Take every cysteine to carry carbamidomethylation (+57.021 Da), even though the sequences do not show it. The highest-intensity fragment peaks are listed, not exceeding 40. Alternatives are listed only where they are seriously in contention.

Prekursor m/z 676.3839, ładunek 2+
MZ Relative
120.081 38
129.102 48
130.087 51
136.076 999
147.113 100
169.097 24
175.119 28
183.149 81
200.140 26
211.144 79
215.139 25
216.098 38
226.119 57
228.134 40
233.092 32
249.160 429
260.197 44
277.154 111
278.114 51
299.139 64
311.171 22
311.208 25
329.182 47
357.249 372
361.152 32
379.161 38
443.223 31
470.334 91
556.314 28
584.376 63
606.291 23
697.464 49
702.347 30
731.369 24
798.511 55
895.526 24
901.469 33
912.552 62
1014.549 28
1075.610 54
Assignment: LYYNTLNLPLK
Confidence in the match: 99%
Formula: C65H102N14O17
Calculated mass: 1350.7547 Da
Error: -1.1 ppm
Intensity explained: 88%
Cleavages seen: 9 of 10
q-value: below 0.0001
Source protein: Glycerol-3-phosphate acyltransferase (plsB, B4EYR5)
Organism: Proteus mirabilis
Observed mass: 1350.753 Da
Stretches of unproven order: L1-Y2
Fragment ions:
129.102 → y1-H2O
130.087 → y1-NH3
136.076 → Imm-Y
147.113 → y1
183.149 → internal LP-CO
200.140 → internal LN-CO
211.144 → internal LP
215.139 → internal TL
216.098 → internal NT
228.134 → internal LN
249.160 → a2
260.197 → y2
277.154 → b2
278.114 → internal YN
311.171 → internal NTL-H2O
329.182 → internal NTL
357.249 → y3
361.152 → internal YNT-H2O
379.161 → internal YNT
443.223 → internal NTLN
470.334 → y4
584.376 → y5
697.464 → y6
798.511 → y7
895.526 → y8-NH3
912.552 → y8
1075.610 → y9

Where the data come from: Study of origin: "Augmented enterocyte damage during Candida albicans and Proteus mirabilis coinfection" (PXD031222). Organisms in this study: Candida albicans and Proteus mirabilis HI4320. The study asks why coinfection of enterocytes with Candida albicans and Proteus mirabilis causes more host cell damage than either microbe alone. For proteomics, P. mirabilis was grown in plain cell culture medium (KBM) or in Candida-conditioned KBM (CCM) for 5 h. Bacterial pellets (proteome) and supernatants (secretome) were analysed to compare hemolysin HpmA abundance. Recorded for this sample: strain: HI4320; medium: KBM cell culture medium; treatment: none (unconditioned medium); time: 5 h. The digest was prepared with trypsin. Instrument for these spectra: Q Exactive HF.